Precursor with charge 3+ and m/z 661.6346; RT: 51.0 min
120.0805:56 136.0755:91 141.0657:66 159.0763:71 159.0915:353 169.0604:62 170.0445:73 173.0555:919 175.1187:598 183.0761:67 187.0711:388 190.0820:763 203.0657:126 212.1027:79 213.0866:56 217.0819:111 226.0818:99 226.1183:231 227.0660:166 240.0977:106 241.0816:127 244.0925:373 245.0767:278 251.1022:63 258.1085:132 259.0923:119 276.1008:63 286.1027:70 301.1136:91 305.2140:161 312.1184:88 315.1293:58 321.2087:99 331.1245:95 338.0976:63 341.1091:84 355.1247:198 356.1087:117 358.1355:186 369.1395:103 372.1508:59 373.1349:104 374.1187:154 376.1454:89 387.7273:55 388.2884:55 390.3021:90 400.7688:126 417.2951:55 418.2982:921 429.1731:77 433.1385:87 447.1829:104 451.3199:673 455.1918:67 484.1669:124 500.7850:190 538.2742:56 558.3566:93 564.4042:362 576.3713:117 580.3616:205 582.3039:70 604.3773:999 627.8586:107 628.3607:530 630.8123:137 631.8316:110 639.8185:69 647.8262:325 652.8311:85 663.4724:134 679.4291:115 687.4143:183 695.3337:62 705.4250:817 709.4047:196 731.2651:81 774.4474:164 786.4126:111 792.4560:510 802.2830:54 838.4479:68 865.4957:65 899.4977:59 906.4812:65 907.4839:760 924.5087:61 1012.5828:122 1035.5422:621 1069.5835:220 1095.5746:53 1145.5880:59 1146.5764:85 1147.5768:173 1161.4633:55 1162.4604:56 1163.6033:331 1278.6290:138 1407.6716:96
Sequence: (tmtpro)-LWTSDQQDEEAGEGN, secure
Mass error: -0.3 ppm; Backbone bonds with an ion: 12 of 14; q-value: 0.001; Source protein: 14-3-3 protein eta (Ywhah, P68510); Organism: Mus musculus; Precursor neutral mass: 1981.882 Da; Cleavage: one end was not made by the enzyme; Stretches of unproven order: G12-E13, G14-N15
Fragment annotation:
GE-CO internal: 159.0763
immonium W: 159.0915
GE-H2O internal: 169.0604
y2-NH3: 173.0555
GE internal: 187.0711
y2: 190.0820
SD internal: 203.0657
DE-CO internal: 217.0819
DE-H2O internal: 227.0660
EAG-H2O internal: 240.0977
EE-H2O internal: 241.0816
DQ internal: 244.0925
DE internal: 245.0767
EAG internal: 258.1085
EE internal: 259.0923
y3-H2O: 301.1136
whole tag: 305.2140
AGEG internal: 315.1293
SDQ internal: 331.1245
QDE-H2O internal: 355.1247
DEE-H2O internal: 356.1087
y4-H2O: 358.1355
DQQ internal: 372.1508
QDE internal: 373.1349
DEE internal: 374.1187
y4: 376.1454
a1: 390.3021
b1: 418.2982
y5-H2O: 429.1731
y5: 447.1829
b2: 604.3773
b3-H2O: 687.4143
b3: 705.4250
b4-H2O: 774.4474
b4: 792.4560
y8-H2O: 802.2830
b5: 907.4839
b6: 1035.5422
b7-H2O: 1145.5880
b7-NH3: 1146.5764
b7: 1163.6033
b8: 1278.6290
b9: 1407.6716

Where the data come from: The sample material stems from Mus musculus. The sample: extract: streptavidin-enriched biotinylated proteins; fraction: fraction 1. Enzyme: trypsin. Tandem mass spectra were obtained by HCD.